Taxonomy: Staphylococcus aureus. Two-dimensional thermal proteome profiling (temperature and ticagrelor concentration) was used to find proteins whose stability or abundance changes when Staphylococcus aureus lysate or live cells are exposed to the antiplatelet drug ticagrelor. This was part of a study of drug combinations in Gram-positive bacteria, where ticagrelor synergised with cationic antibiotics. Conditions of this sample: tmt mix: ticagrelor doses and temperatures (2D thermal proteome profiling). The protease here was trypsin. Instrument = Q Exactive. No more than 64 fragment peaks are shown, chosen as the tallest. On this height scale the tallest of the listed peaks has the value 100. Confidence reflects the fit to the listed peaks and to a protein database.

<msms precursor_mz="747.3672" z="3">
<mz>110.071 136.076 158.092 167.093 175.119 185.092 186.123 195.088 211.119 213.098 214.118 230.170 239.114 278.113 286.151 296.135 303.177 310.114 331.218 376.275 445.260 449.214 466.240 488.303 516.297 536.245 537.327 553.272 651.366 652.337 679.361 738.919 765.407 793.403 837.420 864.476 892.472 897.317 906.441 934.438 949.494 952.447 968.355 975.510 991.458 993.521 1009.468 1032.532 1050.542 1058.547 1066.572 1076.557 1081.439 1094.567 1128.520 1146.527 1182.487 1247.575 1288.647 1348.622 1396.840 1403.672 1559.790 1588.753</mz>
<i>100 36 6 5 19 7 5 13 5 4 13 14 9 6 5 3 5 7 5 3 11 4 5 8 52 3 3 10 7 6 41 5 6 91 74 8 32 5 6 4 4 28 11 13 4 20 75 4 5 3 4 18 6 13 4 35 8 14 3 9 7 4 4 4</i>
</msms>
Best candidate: [+229.1629]-TNAYNVTTHGN[+0.9840]GQVSYGAR (0.99)
Mods: a TMT 6/10/11-plex tag on the N-terminus and deamidation on N11
Molecular formula: C92[13C]4H147N28[15N]O33
Error: -1.0 ppm
Intensity explained: 91%
Bonds covered: 16 of 18
Precursor neutral mass: 2239.080 Da
What each peak is:
y1 175.119
y3 303.177
y4 466.240
y5 553.272
y6 652.337
y8 837.420
y9 952.447
y10 1009.468
y11 1146.527
y12 1247.575
y13 1348.622
b1 331.218
b2 445.260
b3 516.297
b4 679.361
b5 793.403
b6 892.472
b7 993.521
b8 1094.567
b10 1288.647
b11 1403.672
b13 1588.753
y1-NH3 158.092
y3-NH3 286.151
y4-NH3 449.214
y5-NH3 536.245
y9-H2O 934.438
y10-H2O 991.458
y11-H2O 1128.520
b7-H2O 975.510
b8-H2O 1076.557
a3 488.303
a4 651.366
a5 765.407
a6 864.476
a8 1066.572
internal HG-CO 167.093
internal NV-CO 186.123
internal HG 195.088
internal TH-CO 211.119
internal NV 214.118
internal TH 239.114
internal YN 278.113
internal THG 296.135
internal HGN[+0.9840] 310.114
immonium H 110.071
immonium Y 136.076
tag ion 230.170